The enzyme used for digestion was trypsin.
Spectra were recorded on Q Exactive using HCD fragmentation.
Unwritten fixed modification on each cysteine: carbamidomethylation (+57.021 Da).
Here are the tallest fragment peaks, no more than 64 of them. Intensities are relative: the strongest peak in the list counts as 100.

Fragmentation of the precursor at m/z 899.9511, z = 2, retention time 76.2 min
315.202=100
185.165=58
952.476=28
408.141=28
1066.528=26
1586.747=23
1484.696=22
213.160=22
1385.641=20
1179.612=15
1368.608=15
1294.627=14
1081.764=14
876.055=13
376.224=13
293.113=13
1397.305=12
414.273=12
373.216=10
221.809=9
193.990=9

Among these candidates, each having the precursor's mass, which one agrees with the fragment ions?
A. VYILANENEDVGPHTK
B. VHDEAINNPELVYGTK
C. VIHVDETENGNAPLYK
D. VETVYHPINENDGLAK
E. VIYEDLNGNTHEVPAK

Candidate E: VIYEDLNGNTHEVPAK.

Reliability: 0.99
Fragment ions:
y_3	315.20
y_4	414.27
y_9	952.48
y_10	1066.53
y_11	1179.61
y_12	1294.63
y_14	1586.75
b_2	213.16
b_3	376.22
b_12	1385.64
b_13	1484.70
b_12-17	1368.61
a_2	185.17
internal YE	293.11
internal YED	408.14